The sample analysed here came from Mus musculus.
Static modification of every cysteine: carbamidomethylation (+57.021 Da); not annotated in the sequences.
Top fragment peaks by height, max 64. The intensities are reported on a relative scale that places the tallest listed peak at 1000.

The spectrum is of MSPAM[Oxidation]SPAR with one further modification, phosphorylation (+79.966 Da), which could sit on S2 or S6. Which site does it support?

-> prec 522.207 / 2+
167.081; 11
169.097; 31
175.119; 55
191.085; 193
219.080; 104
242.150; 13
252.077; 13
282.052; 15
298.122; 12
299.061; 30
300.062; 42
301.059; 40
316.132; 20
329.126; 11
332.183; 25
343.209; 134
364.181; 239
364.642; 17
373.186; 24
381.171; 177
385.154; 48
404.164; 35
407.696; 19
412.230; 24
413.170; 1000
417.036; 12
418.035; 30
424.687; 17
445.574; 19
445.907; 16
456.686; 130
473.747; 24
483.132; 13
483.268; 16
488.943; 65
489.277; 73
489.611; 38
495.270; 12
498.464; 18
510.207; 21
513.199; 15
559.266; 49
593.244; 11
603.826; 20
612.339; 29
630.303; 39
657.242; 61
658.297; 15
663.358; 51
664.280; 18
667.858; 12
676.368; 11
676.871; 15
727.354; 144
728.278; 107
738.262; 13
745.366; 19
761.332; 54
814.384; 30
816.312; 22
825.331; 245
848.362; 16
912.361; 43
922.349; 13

Fits S6, not S2: y(7)^2 at 413.170, y(6) at 728.278 and y(7) at 825.331. The location is S6: MSPAM[Oxidation]S[Phospho]PAR.

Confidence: secure
Fragment assignments: 169.097 -> PA internal, 175.119 -> y(1), 191.085 -> a(2), 219.080 -> b(2), 298.122 -> b(3)-H2O, 316.132 -> b(3), 329.126 -> y(5)^2, 343.209 -> y(3), 364.181 -> y(7)-H3PO4^2, 364.642 -> y(6)^2, 381.171 -> y(7)-CH4SO^2, 404.164 -> y(7)-H2O^2, 407.696 -> y(8)-H3PO4^2, 412.230 -> y(4)-H3PO4, 413.170 -> y(7)^2, 424.687 -> y(8)-CH4SO^2, 456.686 -> y(8)^2, 483.132 -> PAM[Oxidation]S[Phospho] internal, 510.207 -> y(4), 513.199 -> parent-H2O^2, 559.266 -> y(5)-H3PO4, 593.244 -> y(5)-CH4SO, 630.303 -> y(6)-H3PO4, 657.242 -> y(5), 664.280 -> y(6)-CH4SO, 727.354 -> y(7)-H3PO4, 728.278 -> y(6), 761.332 -> y(7)-CH4SO, 814.384 -> y(8)-H3PO4, 825.331 -> y(7), 848.362 -> y(8)-CH4SO, 912.361 -> y(8)